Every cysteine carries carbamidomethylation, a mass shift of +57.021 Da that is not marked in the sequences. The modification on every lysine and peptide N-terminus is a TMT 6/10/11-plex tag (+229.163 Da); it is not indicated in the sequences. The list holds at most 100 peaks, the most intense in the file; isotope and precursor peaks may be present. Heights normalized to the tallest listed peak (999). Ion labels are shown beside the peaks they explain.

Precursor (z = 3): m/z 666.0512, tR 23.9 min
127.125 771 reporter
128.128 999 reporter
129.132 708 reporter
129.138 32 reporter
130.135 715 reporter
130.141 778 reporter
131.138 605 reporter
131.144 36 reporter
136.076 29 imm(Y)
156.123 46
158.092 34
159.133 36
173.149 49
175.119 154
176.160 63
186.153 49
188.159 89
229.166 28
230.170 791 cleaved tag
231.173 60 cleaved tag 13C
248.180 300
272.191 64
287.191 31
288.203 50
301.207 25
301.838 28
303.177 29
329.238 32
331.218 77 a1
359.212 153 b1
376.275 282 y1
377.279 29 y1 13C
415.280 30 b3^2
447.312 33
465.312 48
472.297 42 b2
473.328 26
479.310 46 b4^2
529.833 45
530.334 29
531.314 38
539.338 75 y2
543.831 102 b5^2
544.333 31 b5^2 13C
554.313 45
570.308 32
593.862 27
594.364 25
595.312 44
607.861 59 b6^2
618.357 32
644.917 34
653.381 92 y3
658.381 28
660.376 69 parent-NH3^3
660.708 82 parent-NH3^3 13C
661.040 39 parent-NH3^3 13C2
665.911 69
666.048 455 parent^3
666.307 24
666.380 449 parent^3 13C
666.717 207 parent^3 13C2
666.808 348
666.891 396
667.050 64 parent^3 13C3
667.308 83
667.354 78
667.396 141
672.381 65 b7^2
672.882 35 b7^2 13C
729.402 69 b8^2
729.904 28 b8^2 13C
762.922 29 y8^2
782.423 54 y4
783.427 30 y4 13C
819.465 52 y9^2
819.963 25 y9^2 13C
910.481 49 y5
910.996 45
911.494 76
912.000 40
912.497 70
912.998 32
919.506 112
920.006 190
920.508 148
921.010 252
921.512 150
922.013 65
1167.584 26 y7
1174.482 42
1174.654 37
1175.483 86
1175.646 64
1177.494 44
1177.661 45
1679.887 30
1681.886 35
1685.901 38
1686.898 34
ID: ELKQEQENYK
Match probability: 0.99
Mods: only the fixed ones | Monoisotopic mass: 1995.1245 Da | Mass error: +3.6 ppm | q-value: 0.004 | Source protein: Paramyosin (A0A286QYA2) | Position in protein: 691-700 | Observed mass: 1995.132 Da | Cleavage: one end was not made by the enzyme

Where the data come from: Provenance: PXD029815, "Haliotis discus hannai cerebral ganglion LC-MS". Organism(s): Haliotis discus hannai. The study asks why abalone movement behaviour differs between day and night. Cerebral ganglia of Haliotis discus hannai were collected at midnight (group D) and noon (group L) and compared by TMT quantitative proteomics; the labelled peptide mix was fractionated into 10 fractions, each run once. Sample conditions: run type: fraction series; material: cerebral ganglion; time of day: 00:00 (group D) and 12:00 (group L) mixed in TMT set. The digesting enzyme was trypsin. Acquisition details: instrument LTQ FT, fragmentation HCD.